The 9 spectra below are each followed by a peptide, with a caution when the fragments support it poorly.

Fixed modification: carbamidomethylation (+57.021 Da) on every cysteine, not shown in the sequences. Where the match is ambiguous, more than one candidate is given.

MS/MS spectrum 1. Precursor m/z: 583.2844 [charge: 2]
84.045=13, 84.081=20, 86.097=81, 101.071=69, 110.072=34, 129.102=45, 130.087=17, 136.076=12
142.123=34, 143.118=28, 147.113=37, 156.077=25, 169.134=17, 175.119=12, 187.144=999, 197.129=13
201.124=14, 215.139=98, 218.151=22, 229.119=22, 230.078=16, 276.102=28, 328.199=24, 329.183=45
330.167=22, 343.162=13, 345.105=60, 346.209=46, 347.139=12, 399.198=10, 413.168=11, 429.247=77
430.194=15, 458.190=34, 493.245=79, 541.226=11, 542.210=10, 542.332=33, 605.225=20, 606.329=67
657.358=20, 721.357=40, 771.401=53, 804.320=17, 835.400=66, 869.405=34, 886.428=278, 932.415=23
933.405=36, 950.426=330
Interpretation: TIDNDIM(+15.99)QAK picked at isotope +1
Conf.: 99%
Cleavages seen: 8 of 9
Peaks accounted for:
- 147.11: y1 +K
- 218.15: y2 +A
- 346.21: y3 +Q
- 493.25: y4 +M(+15.99)
- 606.33: y5 +I
- 721.36: y6 +D
- 835.40: y7 +N
- 950.43: y8 +D
- 215.14: b2 +TI
- 330.17: b3 +D
- 129.10: y1-H2O
- 130.09: y1-NH3
- 201.12: y2-NH3
- 328.20: y3-H2O
- 329.18: y3-NH3
- 429.25: y4-CH4SO
- 542.33: y5-CH4SO
- 657.36: y6-CH4SO
- 771.40: y7-CH4SO
- 886.43: y8-CH4SO
- 932.42: y8-H2O
- 933.41: y8-NH3
- 197.13: b2-H2O
- 541.23: b5-H2O
- 542.21: b5-NH3
- 187.14: a2
- 229.12: internal-ID
- 230.08: internal-DN
- 276.10: internal-M(+15.99)Q
- 343.16: internal-IDN
- 345.11: internal-DND
- 347.14: internal-M(+15.99)QA
- 458.19: internal-IDND
- 84.05: imm(Q-NH3)
- 84.08: imm(K-NH3)
- 86.10: imm(L/I)
- 101.07: imm(Q)

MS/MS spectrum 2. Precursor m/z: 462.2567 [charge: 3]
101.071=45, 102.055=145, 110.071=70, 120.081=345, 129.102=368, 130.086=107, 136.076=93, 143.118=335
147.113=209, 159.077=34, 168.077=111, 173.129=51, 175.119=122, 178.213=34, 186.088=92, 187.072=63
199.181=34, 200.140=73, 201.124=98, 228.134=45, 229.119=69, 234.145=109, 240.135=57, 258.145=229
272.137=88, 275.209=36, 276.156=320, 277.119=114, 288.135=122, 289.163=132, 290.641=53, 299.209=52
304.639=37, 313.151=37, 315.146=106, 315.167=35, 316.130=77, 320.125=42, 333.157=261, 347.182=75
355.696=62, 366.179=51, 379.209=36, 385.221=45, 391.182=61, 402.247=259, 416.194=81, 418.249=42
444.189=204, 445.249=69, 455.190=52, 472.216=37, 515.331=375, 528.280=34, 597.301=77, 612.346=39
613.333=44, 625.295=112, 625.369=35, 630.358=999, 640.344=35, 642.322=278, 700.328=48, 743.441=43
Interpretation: (+42.01)-LGSLNNLDLINR picked at isotope +1
Conf.: 35%
Other contenders: (+42.01)-LGSLN(+0.98)NLDLINR [35%]; (+42.01)-LGSLNN(+0.98)LDLINR [15%]
Peaks accounted for (top candidate):
- 175.12: y1 +R
- 289.16: y2 +N
- 402.25: y3 +I
- 515.33: y4 +L
- 630.36: y5 +D
- 743.44: y6 +L
- 272.14: y2-NH3
- 385.22: y3-NH3
- 612.35: y5-H2O
- 613.33: y5-NH3
- 240.14: internal-GSL-H2O
- 258.15: internal-GSL
- 315.17: internal-SLN

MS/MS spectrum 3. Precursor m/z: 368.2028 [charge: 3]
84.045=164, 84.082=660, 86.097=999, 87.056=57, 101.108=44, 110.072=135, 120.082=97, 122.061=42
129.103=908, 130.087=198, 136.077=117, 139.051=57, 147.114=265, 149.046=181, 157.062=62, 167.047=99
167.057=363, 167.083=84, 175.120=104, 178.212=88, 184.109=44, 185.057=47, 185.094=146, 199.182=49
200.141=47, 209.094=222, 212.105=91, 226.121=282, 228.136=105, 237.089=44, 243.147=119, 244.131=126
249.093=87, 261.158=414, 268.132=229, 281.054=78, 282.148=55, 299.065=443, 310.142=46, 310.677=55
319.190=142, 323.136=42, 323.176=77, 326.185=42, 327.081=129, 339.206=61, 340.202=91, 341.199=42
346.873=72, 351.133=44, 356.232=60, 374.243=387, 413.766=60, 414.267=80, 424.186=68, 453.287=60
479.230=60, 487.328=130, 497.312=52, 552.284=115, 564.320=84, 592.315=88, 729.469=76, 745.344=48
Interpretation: M(+15.99)EPNKIINK
Conf.: 99%
Cleavages seen: 7 of 8
Peaks accounted for:
- 147.11: y1 +K
- 261.16: y2 +N
- 374.24: y3 +I
- 487.33: y4 +I
- 729.47: y6 +NK
- 413.77: y7^2 +P
- 319.19: y8^3 +E
- 129.10: y1-H2O
- 130.09: y1-NH3
- 243.15: y2-H2O
- 244.13: y2-NH3
- 356.23: y3-H2O
- 310.14: b3-CH4SO
- 424.19: b4-CH4SO
- 552.28: b5-CH4SO
- 249.09: a2
- 346.87: parent-CH4SO^3
- 340.20: internal-PNK
- 453.29: internal-PNKI
- 84.05: imm(E-H2O)
- 84.08: imm(K-NH3)
- 86.10: imm(L/I)
- 87.06: imm(N)
- 101.11: imm(K)
- 341.20: internal-PNK M+1

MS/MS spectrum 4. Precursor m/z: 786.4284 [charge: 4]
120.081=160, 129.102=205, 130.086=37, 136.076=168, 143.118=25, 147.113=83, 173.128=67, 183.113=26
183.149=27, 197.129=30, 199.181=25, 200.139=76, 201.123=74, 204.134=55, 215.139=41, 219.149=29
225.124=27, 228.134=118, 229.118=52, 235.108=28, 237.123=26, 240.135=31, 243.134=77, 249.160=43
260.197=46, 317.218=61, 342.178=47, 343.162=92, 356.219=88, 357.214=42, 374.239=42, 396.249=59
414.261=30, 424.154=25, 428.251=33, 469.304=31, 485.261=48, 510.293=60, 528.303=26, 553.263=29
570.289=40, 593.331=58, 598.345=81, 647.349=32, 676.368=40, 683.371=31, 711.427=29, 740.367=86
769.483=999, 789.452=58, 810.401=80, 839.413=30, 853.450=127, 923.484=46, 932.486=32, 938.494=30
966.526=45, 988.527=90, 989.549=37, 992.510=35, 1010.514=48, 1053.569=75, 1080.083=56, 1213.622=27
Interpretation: LDNININIQKPPKSDLGDISILM(+15.99)FEIGK picked at isotope +1
Conf.: 90%
Cleavages seen: 13 of 27
Peaks accounted for:
- 147.11: y1 +K
- 204.13: y2 +G
- 317.22: y3 +I
- 593.33: y5 +FE
- 740.37: y6 +M(+15.99)
- 853.45: y7 +L
- 966.53: y8 +I
- 1053.57: y9 +S
- 229.12: b2 +LD
- 343.16: b3 +N
- 570.29: b5 +IN
- 683.37: b6 +I
- 988.53: b18^2
- 129.10: y1-H2O
- 130.09: y1-NH3
- 428.25: y4-H2O
- 676.37: y6-CH4SO
- 789.45: y7-CH4SO
- 553.26: b5-NH3
- 201.12: a2
- 342.18: internal-NIN
- 424.15: internal-M(+15.99)FE
- 120.08: imm(F)

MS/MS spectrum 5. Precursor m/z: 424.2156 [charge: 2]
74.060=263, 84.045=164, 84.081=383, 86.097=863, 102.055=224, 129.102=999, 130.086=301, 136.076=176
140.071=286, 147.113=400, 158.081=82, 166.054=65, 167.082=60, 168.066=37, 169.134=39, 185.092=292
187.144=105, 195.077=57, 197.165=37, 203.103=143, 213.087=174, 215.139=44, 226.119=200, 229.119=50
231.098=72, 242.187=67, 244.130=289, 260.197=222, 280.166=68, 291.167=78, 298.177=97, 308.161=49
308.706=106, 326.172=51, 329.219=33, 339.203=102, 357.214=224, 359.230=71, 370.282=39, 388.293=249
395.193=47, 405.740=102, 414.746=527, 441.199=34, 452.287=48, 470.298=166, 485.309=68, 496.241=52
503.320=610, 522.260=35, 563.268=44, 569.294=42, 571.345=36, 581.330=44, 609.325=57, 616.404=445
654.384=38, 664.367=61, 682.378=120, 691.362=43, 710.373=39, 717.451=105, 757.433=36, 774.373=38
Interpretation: not identified

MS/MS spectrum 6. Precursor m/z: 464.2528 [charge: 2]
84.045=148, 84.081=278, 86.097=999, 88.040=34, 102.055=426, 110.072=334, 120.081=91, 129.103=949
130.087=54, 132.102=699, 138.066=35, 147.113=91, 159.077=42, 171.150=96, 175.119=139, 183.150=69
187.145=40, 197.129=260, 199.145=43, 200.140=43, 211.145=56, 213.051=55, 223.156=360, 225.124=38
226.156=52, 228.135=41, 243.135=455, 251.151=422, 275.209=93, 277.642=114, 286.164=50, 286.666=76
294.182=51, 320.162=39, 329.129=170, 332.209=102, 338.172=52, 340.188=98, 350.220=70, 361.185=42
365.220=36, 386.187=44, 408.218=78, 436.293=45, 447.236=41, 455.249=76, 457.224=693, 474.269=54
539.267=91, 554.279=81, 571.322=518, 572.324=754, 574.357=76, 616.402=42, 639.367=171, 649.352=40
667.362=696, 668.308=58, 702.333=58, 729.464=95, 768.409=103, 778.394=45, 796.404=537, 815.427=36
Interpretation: KPCAPLEI
Conf.: 99%
Cleavages seen: 6 of 7
Peaks accounted for:
- 132.10: y1 +I
- 226.16: b2 +KP
- 386.19: b3 +C
- 457.22: b4 +A
- 554.28: b5 +P
- 277.64: b5^2
- 667.36: b6 +L
- 796.40: b7 +E
- 243.14: y2-H2O
- 649.35: b6-H2O
- 778.39: b7-H2O
- 639.37: a6
- 768.41: a7
- 455.25: parent-H2O^2
- 329.13: internal-PCA
- 340.19: internal-PLE
- 539.27: internal-PCAPL
- 668.31: internal-PCAPLE
- 84.05: imm(E-H2O)
- 84.08: imm(K-NH3)
- 86.10: imm(L/I)
- 102.06: imm(E)

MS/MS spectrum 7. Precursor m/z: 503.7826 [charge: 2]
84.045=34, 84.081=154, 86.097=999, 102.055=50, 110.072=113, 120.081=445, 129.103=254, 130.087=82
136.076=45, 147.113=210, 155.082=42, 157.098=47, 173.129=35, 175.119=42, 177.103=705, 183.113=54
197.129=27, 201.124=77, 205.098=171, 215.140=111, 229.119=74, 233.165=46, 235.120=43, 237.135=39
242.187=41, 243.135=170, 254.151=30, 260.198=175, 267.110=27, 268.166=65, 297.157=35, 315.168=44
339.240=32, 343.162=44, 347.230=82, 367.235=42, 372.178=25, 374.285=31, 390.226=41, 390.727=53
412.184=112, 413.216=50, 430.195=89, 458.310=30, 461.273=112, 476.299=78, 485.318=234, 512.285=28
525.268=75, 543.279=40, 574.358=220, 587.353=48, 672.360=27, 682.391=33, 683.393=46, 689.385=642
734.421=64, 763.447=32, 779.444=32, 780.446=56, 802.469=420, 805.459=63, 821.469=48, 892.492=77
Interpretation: KAN(+0.98)N(+0.98)LNSIK picked at isotope +3
Conf.: 99%
Cleavages seen: 6 of 8
Peaks accounted for:
- 147.11: y1 +K
- 260.20: y2 +I
- 347.23: y3 +S
- 461.27: y4 +N
- 574.36: y5 +L
- 689.39: y6 +N(+0.98)
- 315.17: b3 +KAN(+0.98)
- 430.20: b4 +N(+0.98)
- 543.28: b5 +L
- 129.10: y1-H2O
- 130.09: y1-NH3
- 242.19: y2-H2O
- 672.36: y6-NH3
- 183.11: b2-NH3
- 297.16: b3-H2O
- 412.18: b4-H2O
- 525.27: b5-H2O
- 173.13: internal-SI-CO
- 201.12: internal-SI
- 229.12: internal-N(+0.98)L
- 343.16: internal-N(+0.98)LN
- 84.08: imm(K-NH3)
- 86.10: imm(L/I)

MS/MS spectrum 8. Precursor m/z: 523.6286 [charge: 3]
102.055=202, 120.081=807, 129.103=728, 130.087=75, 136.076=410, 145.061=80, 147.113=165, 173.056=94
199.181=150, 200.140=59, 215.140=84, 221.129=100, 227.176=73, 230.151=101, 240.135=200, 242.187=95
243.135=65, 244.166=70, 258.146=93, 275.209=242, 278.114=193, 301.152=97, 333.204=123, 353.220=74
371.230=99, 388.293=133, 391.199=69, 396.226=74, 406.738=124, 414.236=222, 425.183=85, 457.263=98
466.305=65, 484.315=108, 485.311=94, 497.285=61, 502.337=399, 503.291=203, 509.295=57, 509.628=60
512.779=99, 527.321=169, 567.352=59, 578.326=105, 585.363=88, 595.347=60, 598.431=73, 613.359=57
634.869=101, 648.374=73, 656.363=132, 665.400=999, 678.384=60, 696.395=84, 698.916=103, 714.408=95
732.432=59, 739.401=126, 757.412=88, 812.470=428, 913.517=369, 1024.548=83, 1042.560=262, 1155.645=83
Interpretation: (+42.01)-EKIIETFYNIKK picked at isotope +1
Conf.: 99%
Cleavages seen: 11 of 11
Peaks accounted for:
- 147.11: y1 +K
- 275.21: y2 +K
- 388.29: y3 +I
- 502.34: y4 +N
- 665.40: y5 +Y
- 333.20: y5^2
- 812.47: y6 +F
- 406.74: y6^2
- 913.52: y7 +T
- 457.26: y7^2
- 1042.56: y8 +E
- 1155.65: y9 +I
- 578.33: y9^2
- 634.87: y10^2 +I
- 698.92: y11^2 +K
- 129.10: y1-H2O
- 130.09: y1-NH3
- 485.31: y4-NH3
- 648.37: y5-NH3
- 1024.55: y8-H2O
- 512.78: y8-H2O^2
- 509.30: b4-NH3
- 199.18: internal-II-CO
- 215.14: internal-IE-CO
- 227.18: internal-II
- 242.19: internal-KI
- 243.14: internal-IE
- 278.11: internal-YN
- 391.20: internal-YNI
- 425.18: internal-FYN
- 484.32: internal-KIIE
- 102.06: imm(E)
- 120.08: imm(F)
- 136.08: imm(Y)

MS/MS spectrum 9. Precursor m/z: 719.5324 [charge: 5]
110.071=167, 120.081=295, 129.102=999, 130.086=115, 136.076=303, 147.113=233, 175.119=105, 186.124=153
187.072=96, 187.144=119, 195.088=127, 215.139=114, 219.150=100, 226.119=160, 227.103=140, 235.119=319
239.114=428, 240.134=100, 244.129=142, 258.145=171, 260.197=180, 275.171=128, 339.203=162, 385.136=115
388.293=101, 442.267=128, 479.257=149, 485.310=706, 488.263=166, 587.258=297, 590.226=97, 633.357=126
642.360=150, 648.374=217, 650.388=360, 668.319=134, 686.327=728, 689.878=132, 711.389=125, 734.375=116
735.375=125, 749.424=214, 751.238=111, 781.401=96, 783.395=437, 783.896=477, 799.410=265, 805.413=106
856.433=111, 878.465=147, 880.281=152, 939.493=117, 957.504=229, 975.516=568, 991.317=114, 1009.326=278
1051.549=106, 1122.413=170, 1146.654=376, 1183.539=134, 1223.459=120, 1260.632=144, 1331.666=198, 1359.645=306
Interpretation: unknown

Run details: The origin of the sample is Borreliella burgdorferi.